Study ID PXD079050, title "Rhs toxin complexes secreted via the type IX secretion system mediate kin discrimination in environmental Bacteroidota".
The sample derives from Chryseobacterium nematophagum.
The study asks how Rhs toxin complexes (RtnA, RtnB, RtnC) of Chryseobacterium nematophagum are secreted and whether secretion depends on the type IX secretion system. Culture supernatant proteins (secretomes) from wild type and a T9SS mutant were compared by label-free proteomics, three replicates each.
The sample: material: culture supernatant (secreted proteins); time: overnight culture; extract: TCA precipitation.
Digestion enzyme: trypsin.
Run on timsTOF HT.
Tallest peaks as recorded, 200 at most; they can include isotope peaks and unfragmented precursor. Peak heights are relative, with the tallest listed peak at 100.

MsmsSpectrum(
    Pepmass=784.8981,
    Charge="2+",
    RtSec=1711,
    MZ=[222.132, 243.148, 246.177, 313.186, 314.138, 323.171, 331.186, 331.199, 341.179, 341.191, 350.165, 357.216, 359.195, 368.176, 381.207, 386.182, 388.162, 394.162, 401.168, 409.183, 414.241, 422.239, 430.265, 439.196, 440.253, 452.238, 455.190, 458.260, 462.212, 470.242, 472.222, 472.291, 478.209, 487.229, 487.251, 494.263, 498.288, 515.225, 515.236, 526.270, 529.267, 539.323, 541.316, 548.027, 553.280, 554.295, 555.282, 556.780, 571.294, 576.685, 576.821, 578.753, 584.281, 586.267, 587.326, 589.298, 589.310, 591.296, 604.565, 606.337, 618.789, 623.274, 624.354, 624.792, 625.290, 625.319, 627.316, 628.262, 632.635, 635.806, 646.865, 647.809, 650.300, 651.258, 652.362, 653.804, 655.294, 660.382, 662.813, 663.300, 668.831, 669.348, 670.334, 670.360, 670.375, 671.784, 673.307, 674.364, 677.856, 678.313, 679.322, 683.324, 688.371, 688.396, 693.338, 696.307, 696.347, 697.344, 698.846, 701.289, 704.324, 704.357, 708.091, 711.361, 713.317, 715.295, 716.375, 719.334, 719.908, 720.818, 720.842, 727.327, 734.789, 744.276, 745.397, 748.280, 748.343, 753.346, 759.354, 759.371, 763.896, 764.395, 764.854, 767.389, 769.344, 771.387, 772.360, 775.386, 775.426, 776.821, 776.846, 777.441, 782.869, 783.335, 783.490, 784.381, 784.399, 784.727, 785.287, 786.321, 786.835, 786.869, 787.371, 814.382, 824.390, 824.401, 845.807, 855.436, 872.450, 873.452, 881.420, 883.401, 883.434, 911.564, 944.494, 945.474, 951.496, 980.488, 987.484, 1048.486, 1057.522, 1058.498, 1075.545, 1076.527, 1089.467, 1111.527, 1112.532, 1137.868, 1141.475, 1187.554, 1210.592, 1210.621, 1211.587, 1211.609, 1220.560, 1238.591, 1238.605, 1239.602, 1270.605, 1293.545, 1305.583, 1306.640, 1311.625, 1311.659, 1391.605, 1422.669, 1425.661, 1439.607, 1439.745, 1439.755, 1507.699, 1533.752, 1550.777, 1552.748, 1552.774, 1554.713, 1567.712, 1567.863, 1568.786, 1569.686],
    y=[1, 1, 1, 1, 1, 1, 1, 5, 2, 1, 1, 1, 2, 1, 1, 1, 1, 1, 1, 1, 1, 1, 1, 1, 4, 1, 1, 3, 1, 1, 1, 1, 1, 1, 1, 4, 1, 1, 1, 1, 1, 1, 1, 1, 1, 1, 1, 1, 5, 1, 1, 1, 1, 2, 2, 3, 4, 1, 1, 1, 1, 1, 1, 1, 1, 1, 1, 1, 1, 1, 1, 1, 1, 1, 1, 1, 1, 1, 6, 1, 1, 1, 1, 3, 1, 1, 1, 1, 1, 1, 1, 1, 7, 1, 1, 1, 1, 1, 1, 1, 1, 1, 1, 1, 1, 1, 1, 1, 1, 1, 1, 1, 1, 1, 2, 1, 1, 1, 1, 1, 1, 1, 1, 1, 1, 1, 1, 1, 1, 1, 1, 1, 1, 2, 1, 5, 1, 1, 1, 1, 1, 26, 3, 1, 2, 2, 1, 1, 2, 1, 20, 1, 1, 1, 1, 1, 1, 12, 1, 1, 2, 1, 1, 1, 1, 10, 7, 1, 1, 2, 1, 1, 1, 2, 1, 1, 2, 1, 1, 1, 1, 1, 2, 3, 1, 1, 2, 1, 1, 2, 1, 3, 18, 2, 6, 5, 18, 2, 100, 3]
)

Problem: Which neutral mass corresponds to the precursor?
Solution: 1567.782 Da; that is (m/z − 1.00728) times 2.

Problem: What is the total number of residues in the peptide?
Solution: Residue count: 15.

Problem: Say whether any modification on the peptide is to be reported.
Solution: No, nothing to report.

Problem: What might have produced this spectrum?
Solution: {"EKTVMVGGAAMYPSK": 0.99}

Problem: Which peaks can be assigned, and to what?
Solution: y3-H2O at 313.19, y3 at 331.20, b3-H2O at 341.18, b3 at 359.20, a4 at 430.27, b4-H2O at 440.25, b4 at 458.26, y4 at 494.26, b11-H2O²⁺ at 529.27, b5-H2O at 571.29, b5 at 589.30, y13-NH3²⁺ at 647.81, a6 at 660.38, b6-H2O at 670.36, y6-NH3 at 679.32, b6 at 688.37, y6 at 696.35, y6 isotope at 697.34, y14-H2O²⁺ at 711.36, b7 at 745.40, y7 at 767.39, y8 at 824.40, b9-H2O at 855.44, y9 at 881.42, b10 at 944.49, y10 at 980.49, b11-H2O at 1057.52, b11-NH3 at 1058.50, b11 at 1075.55, y11 at 1111.53, y11 isotope at 1112.53, y12 at 1210.59, y12 isotope at 1211.59, b12 at 1238.59, b12 isotope at 1239.60, y13 at 1311.66, b14 at 1422.67, y14 at 1439.75, p at 1568.79

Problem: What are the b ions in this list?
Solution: b3, b4, b5, b6, b7, b10, b11, b12 and b14.